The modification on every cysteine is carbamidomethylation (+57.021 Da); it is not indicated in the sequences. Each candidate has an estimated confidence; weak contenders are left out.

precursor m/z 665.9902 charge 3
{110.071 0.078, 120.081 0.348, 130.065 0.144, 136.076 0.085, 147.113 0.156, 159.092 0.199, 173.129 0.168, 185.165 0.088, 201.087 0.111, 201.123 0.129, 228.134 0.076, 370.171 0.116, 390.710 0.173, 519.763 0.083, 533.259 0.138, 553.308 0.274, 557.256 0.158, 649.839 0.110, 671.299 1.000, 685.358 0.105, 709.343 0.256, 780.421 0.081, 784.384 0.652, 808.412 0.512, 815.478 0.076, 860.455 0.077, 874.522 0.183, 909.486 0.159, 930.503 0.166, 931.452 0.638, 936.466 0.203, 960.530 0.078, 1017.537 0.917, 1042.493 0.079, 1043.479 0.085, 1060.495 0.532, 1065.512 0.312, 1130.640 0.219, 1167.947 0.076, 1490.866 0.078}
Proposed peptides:
  TNHIGWVQEFLNEENR[Label:13C(6)15N(4)] - 0.90
Molecular formula: C81[13C]6H128N22[15N]4O28; Monoisotopic mass: 1994.9474 Da; Precursor mass error: +0.7 ppm; Cleavages seen: 7 of 15; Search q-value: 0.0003; Protein: Formin-like protein 1 (FMNL1, O95466); Species: Homo sapiens; Measured neutral mass: 1994.949 Da
Peaks accounted for: 110.071 -> immonium H, 120.081 -> immonium F, 159.092 -> immonium W, 228.134 -> internal VQ, 533.259 -> b9++, 557.256 -> y4, 671.299 -> y5, 709.343 -> b6, 780.421 -> a7, 784.384 -> y6, 808.412 -> b7, 931.452 -> y7, 936.466 -> b8, 1042.493 -> y8-H2O, 1060.495 -> y8, 1065.512 -> b9

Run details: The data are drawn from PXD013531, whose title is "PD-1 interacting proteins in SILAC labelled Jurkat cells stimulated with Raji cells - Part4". The sample was taken from Homo sapiens. The sample: strain: Jurkat T cells with heavy-labelled Raji B cells; material: PD-1-OST affinity-purified complexes from cell lysate; extract: Strep-Tactin affinity purification. Proteolysis: trypsin. Spectra from Orbitrap Fusion Lumos. Processing: isotope clusters collapsed and converted to charge 1; other peaks left as measured.